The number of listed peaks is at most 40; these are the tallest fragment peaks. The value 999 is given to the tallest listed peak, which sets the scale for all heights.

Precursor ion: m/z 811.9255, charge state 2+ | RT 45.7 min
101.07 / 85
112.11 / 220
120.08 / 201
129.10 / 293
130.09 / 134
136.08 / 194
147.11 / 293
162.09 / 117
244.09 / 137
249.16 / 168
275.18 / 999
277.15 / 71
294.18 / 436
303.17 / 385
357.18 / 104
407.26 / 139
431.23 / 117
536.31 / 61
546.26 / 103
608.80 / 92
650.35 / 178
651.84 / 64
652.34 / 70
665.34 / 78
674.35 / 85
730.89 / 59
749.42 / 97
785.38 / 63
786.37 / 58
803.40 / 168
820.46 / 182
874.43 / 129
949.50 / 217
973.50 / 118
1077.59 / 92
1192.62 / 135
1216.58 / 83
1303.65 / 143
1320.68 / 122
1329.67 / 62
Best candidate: [Delta:H(2)C(2)]-YLQDKEAVNELFK [85%]
Modified residues: an acetaldehyde adduct on the N-terminus; Calculated mass: 1621.8352 Da; Backbone bonds with an ion: 11 of 12; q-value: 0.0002; Order not shown by the fragments: Y1-L2
Annotated peaks: 101.07 -> Q immonium, 120.08 -> F immonium, 129.10 -> y1-H2O, 130.09 -> y1-NH3, 136.08 -> Y immonium, 147.11 -> y1, 162.09 -> a1, 244.09 -> int(QD), 275.18 -> a2, 277.15 -> y2-NH3, 294.18 -> y2, 303.17 -> b2, 357.18 -> int(LQD), 407.26 -> y3, 431.23 -> b3, 536.31 -> y4, 546.26 -> b4, 608.80 -> b10 2+, 650.35 -> y5, 651.84 -> y11-H2O 2+, 652.34 -> y11-NH3 2+, 665.34 -> b11 2+, 674.35 -> b5, 749.42 -> y6, 785.38 -> b6-H2O, 786.37 -> b6-NH3, 803.40 -> b6, 820.46 -> y7, 874.43 -> b7, 949.50 -> y8, 973.50 -> b8, 1077.59 -> y9, 1192.62 -> y10, 1216.58 -> b10, 1303.65 -> y11-NH3, 1320.68 -> y11, 1329.67 -> b11

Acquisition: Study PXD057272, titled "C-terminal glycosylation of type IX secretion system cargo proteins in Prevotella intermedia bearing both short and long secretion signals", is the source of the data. Material from Prevotella intermedia ATCC 25611 = DSM 20706 was analysed. The sample: strain: ATCC 25611; medium: brain-heart infusion and tryptic soy broth with hemin, vitamin K and cysteine; time: 24 h growth. The protein sample was treated with trypsin for digestion. Acquired on Orbitrap Fusion Lumos.